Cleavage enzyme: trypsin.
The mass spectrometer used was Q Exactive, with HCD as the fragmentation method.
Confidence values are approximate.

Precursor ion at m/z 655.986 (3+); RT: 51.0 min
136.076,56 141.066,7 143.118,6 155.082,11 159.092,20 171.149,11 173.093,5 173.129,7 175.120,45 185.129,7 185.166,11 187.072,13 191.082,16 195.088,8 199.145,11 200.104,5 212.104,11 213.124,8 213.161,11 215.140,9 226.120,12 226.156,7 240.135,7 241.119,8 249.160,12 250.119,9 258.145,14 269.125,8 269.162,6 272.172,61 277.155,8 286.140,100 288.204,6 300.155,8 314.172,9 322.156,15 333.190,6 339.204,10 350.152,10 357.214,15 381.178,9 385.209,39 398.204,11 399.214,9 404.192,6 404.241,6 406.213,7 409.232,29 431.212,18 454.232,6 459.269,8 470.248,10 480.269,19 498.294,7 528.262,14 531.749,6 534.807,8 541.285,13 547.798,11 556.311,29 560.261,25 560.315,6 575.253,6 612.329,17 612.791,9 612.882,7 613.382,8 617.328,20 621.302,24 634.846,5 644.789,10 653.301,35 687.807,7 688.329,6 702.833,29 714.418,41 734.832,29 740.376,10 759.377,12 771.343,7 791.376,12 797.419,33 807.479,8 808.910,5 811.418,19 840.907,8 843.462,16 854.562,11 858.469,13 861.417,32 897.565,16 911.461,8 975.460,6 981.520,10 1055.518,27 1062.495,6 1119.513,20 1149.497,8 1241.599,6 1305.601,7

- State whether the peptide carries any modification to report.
  Yes, it has oxidation on M12.

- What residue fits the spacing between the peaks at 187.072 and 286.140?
  Peak-to-peak difference 99.068; matches valine (V), residue mass 99.068.

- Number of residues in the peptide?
  17 residues.

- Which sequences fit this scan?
  ADVVIYWGSNPM[+15.9949]HAHPR (0.99)

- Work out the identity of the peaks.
    136.076 imm(Y)
  159.092 imm(W)
  171.149 internal VV-CO
  175.120 y1
  185.166 internal VI-CO
  187.072 b2
  199.145 internal VV
  212.104 internal NP
  213.161 internal VI
  249.160 internal IY-CO
  258.145 a3
  272.172 y2
  277.155 internal IY
  286.140 b3
  314.172 internal DVV
  322.156 internal YW-CO
  350.152 internal YW
  357.214 a4
  385.209 b4
  399.214 y7-CH4SO++
  409.232 y3
  431.212 y7++
  480.269 y4
  498.294 b5
  528.262 y10-CH4SO++
  531.749 y9++
  560.261 y10++
  617.328 y5
  621.302 y11-CH4SO++
  644.789 y11-NH3++
  653.301 y11++
  702.833 y12-CH4SO++
  734.832 y12++
  759.377 y13-CH4SO++
  791.376 y13++
  797.419 y7-CH4SO
  808.910 y14-CH4SO++
  840.907 y14++
  861.417 y7
  911.461 y8-CH4SO
  975.460 y8
  1055.518 y10-CH4SO
  1062.495 y9
  1119.513 y10
  1241.599 y11-CH4SO
  1305.601 y11

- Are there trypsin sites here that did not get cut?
  No missed sites.

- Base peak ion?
  The signal at m/z 286.140 corresponds to b3, namely the first 3 residues (ADV), charge 1+.

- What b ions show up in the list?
  b2, b3, b4 and b5.